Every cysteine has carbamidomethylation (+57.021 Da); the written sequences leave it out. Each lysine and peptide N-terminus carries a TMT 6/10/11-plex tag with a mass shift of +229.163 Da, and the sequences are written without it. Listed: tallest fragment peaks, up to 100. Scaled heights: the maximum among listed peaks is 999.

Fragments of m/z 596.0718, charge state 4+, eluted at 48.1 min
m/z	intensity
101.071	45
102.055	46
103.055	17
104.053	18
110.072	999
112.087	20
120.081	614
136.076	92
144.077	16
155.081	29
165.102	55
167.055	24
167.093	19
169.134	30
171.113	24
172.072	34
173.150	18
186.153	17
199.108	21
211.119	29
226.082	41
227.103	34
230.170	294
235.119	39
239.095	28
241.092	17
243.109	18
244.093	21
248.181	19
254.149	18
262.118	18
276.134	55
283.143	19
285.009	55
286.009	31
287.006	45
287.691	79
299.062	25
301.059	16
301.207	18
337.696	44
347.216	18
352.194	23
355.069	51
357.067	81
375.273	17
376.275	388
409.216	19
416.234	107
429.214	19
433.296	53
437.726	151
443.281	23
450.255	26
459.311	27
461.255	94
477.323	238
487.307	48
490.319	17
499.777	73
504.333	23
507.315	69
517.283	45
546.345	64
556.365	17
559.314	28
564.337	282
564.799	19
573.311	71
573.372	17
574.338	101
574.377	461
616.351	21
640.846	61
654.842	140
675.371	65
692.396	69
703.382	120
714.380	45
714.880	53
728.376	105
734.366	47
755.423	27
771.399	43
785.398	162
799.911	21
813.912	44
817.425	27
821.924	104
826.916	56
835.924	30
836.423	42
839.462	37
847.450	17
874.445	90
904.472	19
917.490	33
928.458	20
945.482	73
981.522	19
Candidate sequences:
1. ADTVRPEFYFNTHPTK | confident
Elemental formula: C104[13C]8H167N25[15N]2O30; Monoisotopic mass: 2380.2581 Da; Precursor mass error: -0.0 ppm; Share of listed intensity explained: 59%; Protein match: Collagen alpha-3(VI) chain (COL6A3, P12111); Location: 490-505; Precursor neutral mass: 2380.258 Da; Order not fixed by the main ion series: R5-E7
Matched peaks: imm H = 110.072; imm F = 120.081; y3 = 574.377; y1 = 376.275; tag ion = 230.170; y2 = 477.323; b11++ = 785.398; b9++ = 654.842; b2 = 416.234; b10++ = 728.376; imm Y = 136.076; y3++ = 287.691; b7++ = 499.777; b8++ = 573.311; b12-H2O++ = 826.916; imm E = 102.055; b3 = 517.283; b12++ 13C = 836.423; internal-HP = 235.119; internal-PE = 227.103; b12++ = 835.924; b5-NH3 = 755.423; y2-H2O = 459.311; internal-PT-CO = 171.113; b4 = 616.351; internal-PT = 199.108; imm R-NH3 = 112.087; b8-NH3++ = 564.799; b7-NH3 = 981.522; y4-H2O++ = 347.216; b1 = 301.207; internal-FN = 262.118; y3-H2O = 556.365

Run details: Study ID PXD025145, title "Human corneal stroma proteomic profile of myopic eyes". Origin (species): Homo sapiens. Sample details: run type: fraction series; material: corneal stroma tissue (surgical lenticule); clinical group: myopia; tmt channels: low myopia (3 pools) and high myopia (3 pools); fraction: fraction 11. The digest was prepared with trypsin. Run on Q Exactive, fragmented with HCD.